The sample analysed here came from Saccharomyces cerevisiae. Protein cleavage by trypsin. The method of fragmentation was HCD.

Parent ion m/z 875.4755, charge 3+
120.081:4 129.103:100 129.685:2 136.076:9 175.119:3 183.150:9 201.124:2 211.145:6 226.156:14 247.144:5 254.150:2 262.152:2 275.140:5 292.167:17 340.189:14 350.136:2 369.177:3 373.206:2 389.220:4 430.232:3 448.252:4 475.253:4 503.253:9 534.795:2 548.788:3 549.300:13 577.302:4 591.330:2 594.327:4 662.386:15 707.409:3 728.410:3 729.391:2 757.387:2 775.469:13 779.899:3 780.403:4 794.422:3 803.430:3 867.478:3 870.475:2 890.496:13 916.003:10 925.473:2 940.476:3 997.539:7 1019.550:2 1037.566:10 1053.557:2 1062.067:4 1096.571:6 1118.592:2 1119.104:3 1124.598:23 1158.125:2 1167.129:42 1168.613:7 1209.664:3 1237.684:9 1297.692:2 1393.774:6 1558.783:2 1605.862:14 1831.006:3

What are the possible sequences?
YKPIEYPKPDGVISFDILTSVSR
Estimated confidence: firm, 99%

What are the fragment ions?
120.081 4 immonium F
129.103 100 ?
129.685 2 ?
136.076 9 immonium Y
175.119 3 y1
183.150 9 int. PI-CO
201.124 2 int. IS
211.145 6 int. PI
226.156 14 int. KP
247.144 5 ?
254.150 2 ?
262.152 2 y2
275.140 5 b2-NH3
292.167 17 b2
340.189 14 int. PIE
350.136 2 int. SFD
369.177 3 int. PDGV
373.206 2 ?
389.220 4 b3
430.232 3 ?
448.252 4 y4
475.253 4 ?
503.253 9 int. PIEY
534.795 2 ?
548.788 3 ?
549.300 13 y5
577.302 4 ?
591.330 2 ?
594.327 4 int. PKPDGV
662.386 15 y6
707.409 3 ?
728.410 3 ?
729.391 2 ?
757.387 2 ?
775.469 13 y7
779.899 3 ?
780.403 4 ?
794.422 3 ?
803.430 3 y15(2+)
867.478 3 y16(2+)
870.475 2 ?
890.496 13 y8
916.003 10 y17(2+)
925.473 2 b16(2+)
940.476 3 ?
997.539 7 y18(2+)
1019.550 2 b8
1037.566 10 y9
1053.557 2 ?
1062.067 4 y19(2+)
1096.571 6 ?
1118.592 2 y20(2+)
1119.104 3 ?
1124.598 23 y10
1158.125 2 y21-H2O(2+)
1167.129 42 y21(2+)
1168.613 7 ?
1209.664 3 ?
1237.684 9 y11
1297.692 2 ?
1393.774 6 y13
1558.783 2 ?
1605.862 14 y15
1831.006 3 y17